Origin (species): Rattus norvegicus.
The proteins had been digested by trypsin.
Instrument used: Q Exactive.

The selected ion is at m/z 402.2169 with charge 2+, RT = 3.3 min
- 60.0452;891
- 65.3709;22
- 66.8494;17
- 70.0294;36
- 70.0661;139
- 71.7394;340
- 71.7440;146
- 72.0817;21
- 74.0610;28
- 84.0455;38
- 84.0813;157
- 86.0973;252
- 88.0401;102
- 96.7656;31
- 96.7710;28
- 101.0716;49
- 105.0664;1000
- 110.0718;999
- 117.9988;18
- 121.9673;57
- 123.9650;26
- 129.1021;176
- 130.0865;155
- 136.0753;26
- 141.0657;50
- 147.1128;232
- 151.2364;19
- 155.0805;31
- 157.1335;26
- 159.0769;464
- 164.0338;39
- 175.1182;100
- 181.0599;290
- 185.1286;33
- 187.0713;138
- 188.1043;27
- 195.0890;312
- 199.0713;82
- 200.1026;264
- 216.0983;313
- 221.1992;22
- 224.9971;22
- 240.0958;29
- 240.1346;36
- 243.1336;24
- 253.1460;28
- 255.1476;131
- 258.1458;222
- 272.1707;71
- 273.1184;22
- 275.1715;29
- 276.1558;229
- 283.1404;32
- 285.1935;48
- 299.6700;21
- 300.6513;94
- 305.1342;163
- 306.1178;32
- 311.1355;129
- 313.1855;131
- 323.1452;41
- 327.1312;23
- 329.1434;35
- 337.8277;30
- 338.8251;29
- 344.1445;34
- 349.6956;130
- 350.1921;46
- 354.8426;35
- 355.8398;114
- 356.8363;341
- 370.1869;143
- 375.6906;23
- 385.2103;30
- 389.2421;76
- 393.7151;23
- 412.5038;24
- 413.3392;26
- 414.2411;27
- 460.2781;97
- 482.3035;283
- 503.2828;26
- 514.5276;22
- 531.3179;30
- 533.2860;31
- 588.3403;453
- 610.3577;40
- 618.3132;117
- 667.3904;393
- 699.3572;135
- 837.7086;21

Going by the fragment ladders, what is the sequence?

Precursor neutral mass is 802.419 Da (m/z 402.2169, charge state 2+).

y series | from C-terminus | start H2O + H+ (19.018):
y1 147.1128: +128.0950 = K
y2 276.1558: +129.0430 = E
y3 389.2421: +113.0863 = L/I
y4 460.2781: +71.0360 = A
y5 531.3179: +71.0398 = A
y6 588.3403: +57.0224 = G
From the last y ion to the whole peptide (MH+): 215.09 = a gap (could be N + T, or Q + S, in either order)

b series read N-terminus first; origin at a proton (1.007):
b2 216.0983: +215.0910 = a gap (could be N + T, or Q + S, in either order)
b3 273.1184: +57.0201 = G

Together the steps give <215.0910>GAALEK, with each open stretch written as its mass. I and L are not distinguished.

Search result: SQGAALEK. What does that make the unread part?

The gap of 215.0910 is SQ, calculated 215.091.
The peptide's calculated mass is 802.418 Da.

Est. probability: 0.99
Fragment annotation: [(60.0452, "a1+"), (84.0455, "imm E-H2O"), (84.0813, "imm K-NH3"), (86.0973, "imm L/I"), (101.0716, "imm Q"), (129.1021, "y1-H2O+"), (130.0865, "y1-NH3+"), (147.1128, "y1+"), (188.1043, "a2+"), (199.0713, "b2-NH3+"), (200.1026, "internal GAA"), (216.0983, "b2+"), (258.1458, "y2-H2O+"), (273.1184, "b3+"), (276.1558, "y2+"), (313.1855, "internal GAAL"), (327.1312, "b4-NH3+"), (349.6956, "y7-H2O++"), (350.1921, "y7-NH3++"), (385.2103, "internal AALE"), (389.2421, "y3+"), (460.2781, "y4+"), (531.3179, "y5+"), (588.3403, "y6+"), (699.3572, "y7-NH3+")]